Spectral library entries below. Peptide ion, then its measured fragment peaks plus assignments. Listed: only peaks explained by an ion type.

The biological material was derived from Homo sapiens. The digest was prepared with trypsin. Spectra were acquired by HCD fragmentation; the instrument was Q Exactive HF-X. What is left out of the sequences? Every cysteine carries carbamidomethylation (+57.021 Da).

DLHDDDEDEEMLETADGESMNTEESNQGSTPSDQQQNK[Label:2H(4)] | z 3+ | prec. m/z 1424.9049
{243.109, 25} [int(NQ)]
{265.181, 84} [y2]
{366.178, 44} [b3]
{375.229, 34} [y3-H2O]
{376.212, 42} [y3-NH3]
{393.239, 63} [y3]
{474.183, 27} [int(NTEE)]
{481.206, 32} [b4]
{504.273, 40} [y4-NH3]
{521.298, 62} [y4]
{556.237, 29} [int(PSDQQ)]
{596.232, 34} [b5]
{632.333, 46} [y5-NH3]
{649.357, 115} [y5]
{684.296, 28} [int(PSDQQQ)]
{711.257, 63} [b6]
{764.386, 82} [y6]
{840.302, 75} [b7]
{851.420, 41} [y7]
{930.461, 52} [y8-H2O]
{931.447, 89} [y8-NH3]
{948.469, 999} [y8]
{955.327, 127} [b8]
{1049.519, 231} [y9]
{1084.364, 125} [b9]
{1136.549, 104} [y10]
{1175.564, 31} [y11-H2O]
{1176.560, 35} [y11-H2O+i]
{1193.570, 314} [y11]
{1213.414, 290} [b10]
{1304.612, 62} [y12-NH3]
{1316.462, 35} [a11]
{1321.632, 56} [y12]
{1326.445, 33} [b11-H2O]
{1344.455, 292} [b11]
{1429.545, 31} [a12]
{1435.672, 73} [y13]
{1439.530, 36} [b12-H2O]
{1457.540, 256} [b12]
{1505.689, 30} [y14-NH3]
{1522.706, 133} [y14]
{1586.584, 267} [b13]
{1651.747, 76} [y15]
{1669.624, 48} [b14-H2O]
{1670.624, 56} [b14-H2O+i]
{1687.632, 80} [b14]
{1740.660, 58} [b15-H2O]
{1780.795, 40} [y16]
{1881.844, 30} [y17]
{1995.869, 28} [y18]
{2059.757, 61} [b18]
Reliability: 0.99